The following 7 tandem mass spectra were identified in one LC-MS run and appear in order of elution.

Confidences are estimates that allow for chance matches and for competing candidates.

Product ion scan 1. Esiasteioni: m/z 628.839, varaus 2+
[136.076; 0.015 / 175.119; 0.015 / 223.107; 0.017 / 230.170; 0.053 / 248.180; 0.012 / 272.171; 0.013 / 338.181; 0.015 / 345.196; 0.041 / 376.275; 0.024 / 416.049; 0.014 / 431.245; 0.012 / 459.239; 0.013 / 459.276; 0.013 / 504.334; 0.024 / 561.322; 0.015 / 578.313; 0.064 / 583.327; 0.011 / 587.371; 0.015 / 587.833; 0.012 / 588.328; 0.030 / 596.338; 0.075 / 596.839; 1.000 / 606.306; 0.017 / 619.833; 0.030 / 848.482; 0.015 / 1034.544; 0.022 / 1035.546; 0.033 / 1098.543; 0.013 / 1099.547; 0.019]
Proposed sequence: (+229.16)-DNFM(+15.99)GAK(+229.16)
Conf.: highly likely
Cleavages seen: 5 of 6 | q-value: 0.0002 | Precursor neutral mass: 1255.663 Da
Ion assignments:
596.839: precursor-CH4SO²⁺
578.313: a3
230.170: whole tag
345.196: b1
619.833: precursor-H2O²⁺
504.334: y3
376.275: y1
606.306: b3
587.371: y4-CH4SO
848.482: y6-CH4SO
459.239: b2
431.245: a2

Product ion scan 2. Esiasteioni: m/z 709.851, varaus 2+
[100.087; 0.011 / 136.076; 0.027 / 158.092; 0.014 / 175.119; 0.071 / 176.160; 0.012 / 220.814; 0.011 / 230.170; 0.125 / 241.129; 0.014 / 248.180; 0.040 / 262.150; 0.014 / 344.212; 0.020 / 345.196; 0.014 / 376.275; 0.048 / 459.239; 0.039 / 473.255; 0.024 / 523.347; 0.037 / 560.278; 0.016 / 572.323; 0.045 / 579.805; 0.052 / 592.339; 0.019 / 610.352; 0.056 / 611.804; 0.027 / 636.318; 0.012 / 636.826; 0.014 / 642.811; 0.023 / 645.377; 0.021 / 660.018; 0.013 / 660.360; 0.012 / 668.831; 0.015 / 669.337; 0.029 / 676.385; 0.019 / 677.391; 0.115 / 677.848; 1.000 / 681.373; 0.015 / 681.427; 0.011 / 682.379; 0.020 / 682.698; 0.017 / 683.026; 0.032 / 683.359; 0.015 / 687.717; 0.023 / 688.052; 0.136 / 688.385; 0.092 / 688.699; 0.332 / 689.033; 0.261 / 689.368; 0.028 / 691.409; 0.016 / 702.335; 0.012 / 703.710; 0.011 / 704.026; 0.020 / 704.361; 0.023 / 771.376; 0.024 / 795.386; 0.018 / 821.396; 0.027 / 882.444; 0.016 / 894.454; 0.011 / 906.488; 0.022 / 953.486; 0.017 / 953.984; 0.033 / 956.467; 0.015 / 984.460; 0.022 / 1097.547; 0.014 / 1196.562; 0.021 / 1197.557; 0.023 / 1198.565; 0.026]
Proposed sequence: (+229.16)-NEYGQYLM(+15.99)R
Conf.: highly likely
Cleavages seen: 7 of 8 | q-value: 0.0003 | Precursor neutral mass: 1417.687 Da
Ion assignments:
677.848: precursor-CH4SO²⁺
230.170: whole tag
175.119: y1
136.076: immonium Y
821.396: b5
473.255: b2
984.460: b6
344.212: b1
882.444: y7-CH4SO
956.467: a6
1097.547: b7
158.092: y1-NH3
636.318: b3

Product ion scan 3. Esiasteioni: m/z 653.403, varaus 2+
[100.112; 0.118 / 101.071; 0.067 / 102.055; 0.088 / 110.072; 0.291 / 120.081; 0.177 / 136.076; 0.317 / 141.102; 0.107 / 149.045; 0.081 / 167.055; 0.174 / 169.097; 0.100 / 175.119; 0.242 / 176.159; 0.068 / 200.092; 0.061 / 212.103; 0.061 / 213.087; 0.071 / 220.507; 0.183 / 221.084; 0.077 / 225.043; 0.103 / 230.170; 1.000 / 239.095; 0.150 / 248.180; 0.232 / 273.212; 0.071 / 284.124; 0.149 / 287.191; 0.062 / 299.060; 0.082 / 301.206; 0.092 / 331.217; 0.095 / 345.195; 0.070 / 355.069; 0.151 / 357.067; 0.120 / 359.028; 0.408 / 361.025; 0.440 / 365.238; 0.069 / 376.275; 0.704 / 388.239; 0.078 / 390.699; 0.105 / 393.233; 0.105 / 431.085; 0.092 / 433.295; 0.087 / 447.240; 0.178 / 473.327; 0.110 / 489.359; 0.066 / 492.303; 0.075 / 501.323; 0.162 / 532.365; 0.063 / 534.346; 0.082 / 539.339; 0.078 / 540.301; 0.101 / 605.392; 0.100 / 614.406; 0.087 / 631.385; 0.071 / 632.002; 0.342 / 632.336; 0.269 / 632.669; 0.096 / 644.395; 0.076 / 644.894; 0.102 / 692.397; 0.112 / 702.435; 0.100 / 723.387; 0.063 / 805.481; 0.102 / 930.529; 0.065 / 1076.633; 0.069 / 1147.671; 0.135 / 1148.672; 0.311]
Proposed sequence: (+229.16)-GTLIC(+57.02)GVK(+229.16)
Conf.: almost certain
Cleavages seen: 6 of 7 | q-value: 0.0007 | Precursor neutral mass: 1304.791 Da
Ion assignments:
230.170: whole tag
376.275: y1
501.323: b3
692.397: y4
473.327: a3
644.894: precursor-NH3²⁺
805.481: y5
614.406: b4
388.239: b2
644.395: precursor-H2O²⁺
930.529: b7
532.365: y3
287.191: b1

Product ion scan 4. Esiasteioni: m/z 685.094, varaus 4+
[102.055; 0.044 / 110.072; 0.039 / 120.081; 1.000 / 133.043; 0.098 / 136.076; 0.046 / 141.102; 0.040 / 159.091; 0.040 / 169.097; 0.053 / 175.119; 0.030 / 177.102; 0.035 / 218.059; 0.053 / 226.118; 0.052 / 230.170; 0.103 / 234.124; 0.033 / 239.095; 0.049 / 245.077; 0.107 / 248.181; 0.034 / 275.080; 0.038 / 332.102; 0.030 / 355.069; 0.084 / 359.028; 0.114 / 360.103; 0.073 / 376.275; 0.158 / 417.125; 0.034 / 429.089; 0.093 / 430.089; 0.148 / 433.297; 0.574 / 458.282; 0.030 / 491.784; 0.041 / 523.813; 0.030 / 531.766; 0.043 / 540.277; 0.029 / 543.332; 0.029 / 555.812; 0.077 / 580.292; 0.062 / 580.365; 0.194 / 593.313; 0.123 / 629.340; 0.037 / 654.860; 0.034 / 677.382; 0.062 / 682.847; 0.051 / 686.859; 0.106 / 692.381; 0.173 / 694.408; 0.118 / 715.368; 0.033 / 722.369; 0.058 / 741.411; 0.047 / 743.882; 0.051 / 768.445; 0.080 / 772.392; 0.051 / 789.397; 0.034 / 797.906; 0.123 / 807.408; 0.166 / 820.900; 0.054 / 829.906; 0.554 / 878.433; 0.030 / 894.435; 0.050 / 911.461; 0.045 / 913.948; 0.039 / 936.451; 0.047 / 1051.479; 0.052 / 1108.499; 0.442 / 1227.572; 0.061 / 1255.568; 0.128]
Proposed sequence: (+229.16)-LILM(+15.99)HEQFDGGGDPAGC(+57.02)NFGK(+229.16)
Conf.: almost certain
Cleavages seen: 13 of 20 | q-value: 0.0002 | Precursor neutral mass: 2736.347 Da
Ion assignments:
120.081: immonium F
433.297: y2
829.906: b13²⁺
580.365: y3
376.275: y1
694.408: y4
686.859: b9²⁺
230.170: whole tag
133.043: immonium C(cam)
555.812: b7²⁺
677.382: y4-NH3
820.900: b13-H2O²⁺
218.059: internal GC(+57.02)
169.097: internal PA
226.118: internal PAG
772.392: b12²⁺
743.882: b11²⁺
894.435: y6-NH3
911.461: y6
102.055: immonium E
531.766: y8-NH3²⁺
491.784: b6²⁺
141.102: internal PA-CO
913.948: b15²⁺
110.072: immonium H
275.080: internal C(+57.02)N
715.368: b10²⁺
332.102: internal GC(+57.02)N
878.433: b14²⁺
540.277: y8²⁺

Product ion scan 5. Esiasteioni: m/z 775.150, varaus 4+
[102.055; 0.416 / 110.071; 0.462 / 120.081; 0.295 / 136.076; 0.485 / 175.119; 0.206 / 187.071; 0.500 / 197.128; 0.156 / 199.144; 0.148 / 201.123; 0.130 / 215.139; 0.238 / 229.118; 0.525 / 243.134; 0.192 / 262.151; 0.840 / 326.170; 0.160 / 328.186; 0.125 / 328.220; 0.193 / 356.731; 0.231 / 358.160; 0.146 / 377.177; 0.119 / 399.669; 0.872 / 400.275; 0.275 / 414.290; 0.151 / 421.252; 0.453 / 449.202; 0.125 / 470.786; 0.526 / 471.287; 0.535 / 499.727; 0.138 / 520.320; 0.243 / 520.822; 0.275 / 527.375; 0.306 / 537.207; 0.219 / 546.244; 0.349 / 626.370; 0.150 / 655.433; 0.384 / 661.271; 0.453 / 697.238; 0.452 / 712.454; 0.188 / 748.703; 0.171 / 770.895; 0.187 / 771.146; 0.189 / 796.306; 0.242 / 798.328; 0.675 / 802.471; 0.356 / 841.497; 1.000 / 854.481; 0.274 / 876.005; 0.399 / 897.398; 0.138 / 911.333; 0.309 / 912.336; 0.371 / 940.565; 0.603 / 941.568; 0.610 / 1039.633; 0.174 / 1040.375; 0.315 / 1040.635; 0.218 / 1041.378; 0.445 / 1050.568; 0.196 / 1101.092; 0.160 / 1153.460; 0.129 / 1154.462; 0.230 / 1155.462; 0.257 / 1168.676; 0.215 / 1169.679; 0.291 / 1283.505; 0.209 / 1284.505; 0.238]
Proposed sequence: (+229.16)-GLPELDGLNRPVLFYGETVHDNC(+57.02)PR
Conf.: highly likely
Cleavages seen: 11 of 24 | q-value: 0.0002 | Precursor neutral mass: 3096.571 Da
Ion assignments:
399.669: y6²⁺
798.328: y6
136.076: immonium Y
110.071: immonium H
661.271: y5
102.055: immonium E
876.005: b14²⁺
802.471: b13²⁺
546.244: y4
120.081: immonium F
400.275: b2
854.481: b6
175.119: y1
1050.568: b17²⁺
771.146: precursor-NH3⁴⁺ isotope
770.895: precursor-NH3⁴⁺
748.703: y19³⁺
1101.092: b18²⁺
626.370: b4
358.160: internal ELD
499.727: y8²⁺
897.398: y7
449.202: y7²⁺
Likely co-fragmented peptide: (+229.16)-LALQGEVVEIEDVC(+57.02)C(+57.02)DSR, charge 3, m/z 774.38; its peaks: y2 262.151, y3 377.177, b2 414.290, b3 527.375, y4 537.207, b4 655.433, y5 697.238, b5 712.454, y6 796.306, b6 841.497, y7 911.333, b7 940.565, b8 1039.633, y8 1040.375, y9 1153.460, b9 1168.676

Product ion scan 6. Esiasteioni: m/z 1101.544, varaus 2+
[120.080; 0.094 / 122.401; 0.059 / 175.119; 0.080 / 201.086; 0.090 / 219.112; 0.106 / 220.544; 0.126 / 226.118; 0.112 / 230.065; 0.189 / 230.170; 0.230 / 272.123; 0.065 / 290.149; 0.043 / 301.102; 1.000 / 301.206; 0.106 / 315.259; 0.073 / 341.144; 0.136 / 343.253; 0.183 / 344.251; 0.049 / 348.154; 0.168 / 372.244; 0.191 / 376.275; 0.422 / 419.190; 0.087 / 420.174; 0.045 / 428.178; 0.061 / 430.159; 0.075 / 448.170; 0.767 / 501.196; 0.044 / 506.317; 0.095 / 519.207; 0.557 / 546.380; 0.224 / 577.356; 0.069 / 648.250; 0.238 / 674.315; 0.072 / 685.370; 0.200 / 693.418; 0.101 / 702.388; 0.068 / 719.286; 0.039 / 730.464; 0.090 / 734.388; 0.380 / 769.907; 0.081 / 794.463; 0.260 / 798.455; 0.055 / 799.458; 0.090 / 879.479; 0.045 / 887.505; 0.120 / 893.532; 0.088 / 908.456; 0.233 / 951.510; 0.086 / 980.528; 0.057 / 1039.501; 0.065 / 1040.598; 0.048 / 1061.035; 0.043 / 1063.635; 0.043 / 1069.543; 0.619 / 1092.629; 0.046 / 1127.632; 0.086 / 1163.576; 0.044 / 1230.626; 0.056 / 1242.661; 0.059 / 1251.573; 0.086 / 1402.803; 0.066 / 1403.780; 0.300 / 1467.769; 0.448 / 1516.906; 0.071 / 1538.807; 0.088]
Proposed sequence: (+229.16)-LYASEDMPDGFVIM(+15.99)GVGR
Conf.: highly likely
Cleavages seen: 7 of 17 | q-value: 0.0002 | Precursor neutral mass: 2201.073 Da
Ion assignments:
1069.543: precursor-CH4SO²⁺
908.456: b6
230.170: whole tag
343.253: b1
887.505: y9-CH4SO
506.317: b2
120.080: immonium F
951.510: y9
1251.573: b9
175.119: y1
315.259: a1
577.356: b3
1039.501: b7
1230.626: y12-CH4SO
1163.576: y11

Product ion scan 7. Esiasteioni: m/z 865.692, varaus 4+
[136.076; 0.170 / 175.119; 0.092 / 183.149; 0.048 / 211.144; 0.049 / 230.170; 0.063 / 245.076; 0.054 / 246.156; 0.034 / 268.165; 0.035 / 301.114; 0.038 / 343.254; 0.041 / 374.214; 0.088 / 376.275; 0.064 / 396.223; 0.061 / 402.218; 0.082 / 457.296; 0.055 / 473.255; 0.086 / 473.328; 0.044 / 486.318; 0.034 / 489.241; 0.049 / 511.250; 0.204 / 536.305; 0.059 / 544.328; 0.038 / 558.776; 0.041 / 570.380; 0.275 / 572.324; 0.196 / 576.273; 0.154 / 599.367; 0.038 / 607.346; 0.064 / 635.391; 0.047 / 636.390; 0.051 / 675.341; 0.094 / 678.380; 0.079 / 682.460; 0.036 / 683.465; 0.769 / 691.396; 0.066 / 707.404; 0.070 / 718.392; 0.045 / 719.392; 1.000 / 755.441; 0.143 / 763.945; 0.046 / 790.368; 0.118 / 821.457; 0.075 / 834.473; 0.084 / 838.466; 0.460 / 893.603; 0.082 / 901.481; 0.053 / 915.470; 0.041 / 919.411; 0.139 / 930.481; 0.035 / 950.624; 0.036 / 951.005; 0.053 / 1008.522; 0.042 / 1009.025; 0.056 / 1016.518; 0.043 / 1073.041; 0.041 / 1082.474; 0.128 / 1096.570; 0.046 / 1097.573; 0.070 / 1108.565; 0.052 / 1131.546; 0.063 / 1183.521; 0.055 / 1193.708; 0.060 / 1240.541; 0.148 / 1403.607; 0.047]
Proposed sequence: (+229.16)-AVVK(+229.16)DPESELDC(+57.02)VDEAIDTC(+57.02)PAEAIVR
Conf.: highly likely
Cleavages seen: 15 of 26 | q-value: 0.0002 | Precursor neutral mass: 3458.739 Da
Ion assignments:
755.441: y7
175.119: y1
821.457: b11²⁺
707.404: b9²⁺
1131.546: y10
230.170: whole tag
1009.025: b14²⁺ isotope
951.005: b13²⁺
901.481: b12²⁺
1108.565: b16²⁺
763.945: b10²⁺
1016.518: y9
1008.522: b14²⁺
915.470: y8
1073.041: b15²⁺
599.367: b7²⁺
486.318: b5²⁺

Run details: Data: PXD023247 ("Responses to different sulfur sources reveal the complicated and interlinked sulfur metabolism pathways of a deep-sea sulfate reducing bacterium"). organism=Oceanidesulfovibrio marinus. Recorded for this sample: run type: fraction series; strain: CS1; material: cells. Digest: trypsin. The instrument was Q Exactive Plus, and the fragmentation method was HCD.